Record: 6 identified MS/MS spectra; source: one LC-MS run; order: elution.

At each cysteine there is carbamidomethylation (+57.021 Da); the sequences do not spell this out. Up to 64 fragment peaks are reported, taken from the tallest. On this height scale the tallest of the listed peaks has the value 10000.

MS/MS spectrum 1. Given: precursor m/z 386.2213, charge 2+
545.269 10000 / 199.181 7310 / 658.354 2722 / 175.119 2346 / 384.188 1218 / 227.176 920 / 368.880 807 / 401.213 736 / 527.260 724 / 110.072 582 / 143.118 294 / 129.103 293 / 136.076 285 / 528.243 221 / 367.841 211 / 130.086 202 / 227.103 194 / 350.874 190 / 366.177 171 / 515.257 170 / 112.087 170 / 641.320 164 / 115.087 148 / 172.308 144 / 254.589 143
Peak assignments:
  545.269 y5
  658.354 y6
  227.176 b2
  527.260 y5-H2O
  528.243 y5-NH3
  641.320 y6-NH3
  199.181 a2
  112.087 immonium R-NH3
Peptide matches: {"ILDPRGT": "85%"}

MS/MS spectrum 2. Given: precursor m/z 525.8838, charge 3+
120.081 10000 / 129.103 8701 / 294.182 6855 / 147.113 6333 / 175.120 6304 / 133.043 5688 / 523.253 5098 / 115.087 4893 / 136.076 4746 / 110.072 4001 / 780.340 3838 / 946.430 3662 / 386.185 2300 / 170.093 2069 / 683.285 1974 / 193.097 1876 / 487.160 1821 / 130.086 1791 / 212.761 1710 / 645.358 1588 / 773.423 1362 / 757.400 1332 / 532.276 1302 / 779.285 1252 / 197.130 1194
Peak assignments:
  147.113 y1
  294.182 y2
  523.253 y5
  683.285 y6
  780.340 y7
  386.185 b3
  129.103 y1-H2O
  130.086 y1-NH3
  487.160 internal PCGGD
  110.072 immonium H
  120.081 immonium F
  133.043 immonium C(cam)
  136.076 immonium Y
Peptide matches: {"FTHYSCPCGGDFK": "99%"}

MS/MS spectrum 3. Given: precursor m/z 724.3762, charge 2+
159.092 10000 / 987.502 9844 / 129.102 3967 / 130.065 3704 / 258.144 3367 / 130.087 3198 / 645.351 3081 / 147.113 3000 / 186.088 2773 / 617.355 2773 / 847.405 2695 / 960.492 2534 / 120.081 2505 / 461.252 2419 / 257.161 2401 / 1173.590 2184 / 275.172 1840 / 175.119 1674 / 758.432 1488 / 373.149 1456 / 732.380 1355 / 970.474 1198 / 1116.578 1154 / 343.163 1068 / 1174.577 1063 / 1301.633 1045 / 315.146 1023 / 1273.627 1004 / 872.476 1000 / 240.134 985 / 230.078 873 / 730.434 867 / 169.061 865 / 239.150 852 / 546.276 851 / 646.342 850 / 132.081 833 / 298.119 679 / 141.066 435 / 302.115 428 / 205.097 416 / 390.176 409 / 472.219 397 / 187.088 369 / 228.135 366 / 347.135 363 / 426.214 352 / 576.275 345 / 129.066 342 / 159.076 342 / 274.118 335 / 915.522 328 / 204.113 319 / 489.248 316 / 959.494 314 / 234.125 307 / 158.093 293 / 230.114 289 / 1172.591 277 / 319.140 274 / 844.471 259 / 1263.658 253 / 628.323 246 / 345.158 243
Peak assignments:
  175.119 y1
  617.355 y4
  732.380 y5
  959.494 y7
  186.088 b2
  390.176 b4
  489.248 b5
  1273.627 b11
  169.061 b2-NH3
  315.146 b3-H2O
  373.149 b4-NH3
  472.219 b5-NH3
  628.323 b11-H2O++
  158.093 a2
  461.252 a5
  319.140 internal NFG
  343.163 internal LND
  120.081 immonium F
  159.092 immonium W
Peptide matches: {"ANFGVLNDWQKR": "99%"}

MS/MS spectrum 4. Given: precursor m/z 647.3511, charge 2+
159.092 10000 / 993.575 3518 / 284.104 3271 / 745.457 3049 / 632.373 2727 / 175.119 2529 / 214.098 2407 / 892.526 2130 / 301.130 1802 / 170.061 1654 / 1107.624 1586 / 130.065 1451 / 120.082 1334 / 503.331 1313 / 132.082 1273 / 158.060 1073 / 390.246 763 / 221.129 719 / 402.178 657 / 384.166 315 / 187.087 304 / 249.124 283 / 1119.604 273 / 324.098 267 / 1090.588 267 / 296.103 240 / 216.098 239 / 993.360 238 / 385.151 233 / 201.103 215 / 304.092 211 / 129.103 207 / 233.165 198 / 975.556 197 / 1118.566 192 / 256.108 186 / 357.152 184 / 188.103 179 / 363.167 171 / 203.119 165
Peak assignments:
  175.119 y1
  390.246 y3
  503.331 y4
  632.373 y5
  745.457 y6
  892.526 y7
  993.575 y8
  1107.624 y9
  301.130 b2
  402.178 b3
  975.556 y8-H2O
  1090.588 y9-NH3
  284.104 b2-NH3
  384.166 b3-H2O
  385.151 b3-NH3
  188.103 internal NT-CO
  216.098 internal NT
  221.129 internal TF-CO
  249.124 internal TF
  363.167 internal NTF
  120.082 immonium F
  159.092 immonium W
Peptide matches: {"WNTFIELSKR": "99%"}

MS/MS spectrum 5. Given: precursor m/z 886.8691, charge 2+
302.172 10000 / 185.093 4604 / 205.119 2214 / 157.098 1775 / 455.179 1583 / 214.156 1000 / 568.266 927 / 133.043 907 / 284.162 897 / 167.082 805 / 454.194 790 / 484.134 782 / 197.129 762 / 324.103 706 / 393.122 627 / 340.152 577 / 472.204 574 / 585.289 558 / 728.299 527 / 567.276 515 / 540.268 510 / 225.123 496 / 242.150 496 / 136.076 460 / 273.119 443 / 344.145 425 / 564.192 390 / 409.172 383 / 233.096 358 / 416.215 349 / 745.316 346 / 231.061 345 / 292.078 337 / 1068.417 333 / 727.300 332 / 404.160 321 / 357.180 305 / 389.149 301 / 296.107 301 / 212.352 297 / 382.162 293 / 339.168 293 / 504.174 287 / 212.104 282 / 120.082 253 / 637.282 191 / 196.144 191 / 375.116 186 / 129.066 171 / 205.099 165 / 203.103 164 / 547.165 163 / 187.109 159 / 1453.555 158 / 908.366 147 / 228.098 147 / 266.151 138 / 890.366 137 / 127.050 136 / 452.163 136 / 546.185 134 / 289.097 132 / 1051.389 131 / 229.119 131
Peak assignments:
  205.119 y2
  302.172 y3
  416.215 y4
  242.150 b2
  357.180 b3
  472.204 b4
  585.289 b5
  745.316 b6
  1068.417 b8
  187.109 y2-H2O
  284.162 y3-H2O
  225.123 b2-NH3
  339.168 b3-H2O
  340.152 b3-NH3
  454.194 b4-H2O
  455.179 b4-NH3
  567.276 b5-H2O
  568.266 b5-NH3
  727.300 b6-H2O
  728.299 b6-NH3
  890.366 b7-H2O
  1051.389 b8-NH3
  1453.555 b12-H2O
  214.156 a2
  157.098 internal PS-CO
  167.082 internal PS-H2O
  185.093 internal PS
  205.099 internal MT-CO
  212.104 internal NP
  229.119 internal LD
  231.061 internal DD
  233.096 internal MT
  273.119 internal TGN
  292.078 internal CM
  296.107 internal CY-CO
  324.103 internal CY
  344.145 internal LDD
  389.149 internal DLC
  404.160 internal MTGN
  484.134 internal CYC
  504.174 internal DDLC
  133.043 immonium C(cam)
  136.076 immonium Y
Peptide matches: {"QLDDLCYCMTGNPSV": "99%"}

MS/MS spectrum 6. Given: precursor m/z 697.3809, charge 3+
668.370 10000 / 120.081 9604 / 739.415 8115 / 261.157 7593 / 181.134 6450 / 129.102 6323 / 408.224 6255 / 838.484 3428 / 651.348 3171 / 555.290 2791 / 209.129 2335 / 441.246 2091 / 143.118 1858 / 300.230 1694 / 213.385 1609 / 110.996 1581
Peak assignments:
  261.157 y2
  408.224 y3
  555.290 y4
  739.415 y6
  838.484 y7
  441.246 b5
  668.370 b7
  651.348 b7-NH3
  129.102 a2
  120.081 immonium F
Peptide matches: {"VGQGVINPLSSEAVALFFNK": "90%"}

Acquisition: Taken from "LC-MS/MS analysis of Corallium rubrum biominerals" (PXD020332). Organism of origin: Corallium rubrum. The study characterises the proteins of the organic matrix of the two calcite biominerals of the Mediterranean red coral, the axial skeleton and the sclerites, to understand octocoral biomineralization and its evolution. Pooled axial skeleton and sclerite material was decalcified and split into acid-soluble and acid-insoluble organic matrix fractions, each analysed once by LC-MS/MS. Experimental condition: material: sclerites; extract: insoluble organic matrix (acetic acid insoluble); setting: aquarium-cultured colonies, 18 °C seawater. Proteolysis: trypsin. MS used: Q Exactive HF.